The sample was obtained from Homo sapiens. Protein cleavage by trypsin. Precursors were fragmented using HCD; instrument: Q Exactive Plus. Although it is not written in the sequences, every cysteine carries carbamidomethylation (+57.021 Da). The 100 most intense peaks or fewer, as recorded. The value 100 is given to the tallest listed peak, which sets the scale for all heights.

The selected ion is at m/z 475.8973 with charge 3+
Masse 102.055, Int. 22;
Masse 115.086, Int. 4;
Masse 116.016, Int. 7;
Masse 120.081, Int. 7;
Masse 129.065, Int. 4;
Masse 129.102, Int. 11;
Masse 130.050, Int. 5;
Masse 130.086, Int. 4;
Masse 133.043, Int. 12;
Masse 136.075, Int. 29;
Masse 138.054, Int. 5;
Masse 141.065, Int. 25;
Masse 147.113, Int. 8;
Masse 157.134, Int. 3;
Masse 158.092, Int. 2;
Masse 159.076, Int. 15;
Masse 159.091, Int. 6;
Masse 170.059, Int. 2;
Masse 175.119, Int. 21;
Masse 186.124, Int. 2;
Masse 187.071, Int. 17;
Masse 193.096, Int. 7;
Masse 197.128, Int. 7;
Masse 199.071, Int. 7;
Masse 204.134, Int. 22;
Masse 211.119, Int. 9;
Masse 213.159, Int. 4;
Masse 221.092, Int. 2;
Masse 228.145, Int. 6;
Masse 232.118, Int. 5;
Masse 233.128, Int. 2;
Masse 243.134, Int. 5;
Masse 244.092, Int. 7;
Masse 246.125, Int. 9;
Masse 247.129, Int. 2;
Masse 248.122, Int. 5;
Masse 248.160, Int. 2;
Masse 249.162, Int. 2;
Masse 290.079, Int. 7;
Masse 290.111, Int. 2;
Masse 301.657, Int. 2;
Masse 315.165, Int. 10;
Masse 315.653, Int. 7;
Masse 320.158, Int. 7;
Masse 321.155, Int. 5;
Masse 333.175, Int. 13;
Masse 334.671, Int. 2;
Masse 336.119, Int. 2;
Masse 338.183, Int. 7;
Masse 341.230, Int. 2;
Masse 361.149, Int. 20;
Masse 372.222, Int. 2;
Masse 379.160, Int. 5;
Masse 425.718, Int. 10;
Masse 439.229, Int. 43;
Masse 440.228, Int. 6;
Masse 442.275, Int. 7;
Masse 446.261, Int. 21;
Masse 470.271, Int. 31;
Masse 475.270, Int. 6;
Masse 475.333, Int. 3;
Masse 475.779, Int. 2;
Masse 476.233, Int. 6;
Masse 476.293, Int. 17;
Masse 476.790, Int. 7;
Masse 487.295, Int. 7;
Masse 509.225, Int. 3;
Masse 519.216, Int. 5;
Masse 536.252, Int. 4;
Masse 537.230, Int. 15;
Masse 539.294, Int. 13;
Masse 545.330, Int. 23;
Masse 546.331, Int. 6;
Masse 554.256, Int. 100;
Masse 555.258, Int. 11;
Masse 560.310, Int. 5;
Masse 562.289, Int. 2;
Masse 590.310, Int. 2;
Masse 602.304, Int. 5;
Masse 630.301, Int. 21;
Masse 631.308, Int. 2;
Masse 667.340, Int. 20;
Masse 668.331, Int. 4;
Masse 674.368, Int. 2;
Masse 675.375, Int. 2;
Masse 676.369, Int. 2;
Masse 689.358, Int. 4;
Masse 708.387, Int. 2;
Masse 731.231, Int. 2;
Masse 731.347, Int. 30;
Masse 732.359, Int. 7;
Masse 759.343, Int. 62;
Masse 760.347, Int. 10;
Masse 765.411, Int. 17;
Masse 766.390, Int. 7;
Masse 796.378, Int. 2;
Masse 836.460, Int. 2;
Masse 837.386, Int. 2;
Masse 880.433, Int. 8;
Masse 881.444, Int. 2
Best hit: ARLECEIN[Deamidated]TYR
Certainty: high, 99%
Other candidates: nothing close
PTMs: deamidation on N8; Elemental formula: C59H96N18O21S; Error: -1.2 ppm; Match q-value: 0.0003
Peak identities: immonium E = 102.06, immonium C(cam) = 133.04, immonium Y = 136.08, y1-17 = 158.09, y1 = 175.12, b2-17 = 211.12, b2 = 228.15, internal LE = 243.13, internal EC = 290.08, b5^2+ = 315.65, y2-17 = 321.16, y2 = 338.18, b3 = 341.23, y3 = 439.23, y3 M+1 = 440.23, a4 = 442.28, b4 = 470.27, y4-17 = 537.23, y4 = 554.26, y4 M+1 = 555.26, a5 = 602.30, b5 = 630.30, b5 M+1 = 631.31, y5 = 667.34, a6 = 731.35, b6 = 759.34, b6 M+1 = 760.35, y6 = 796.38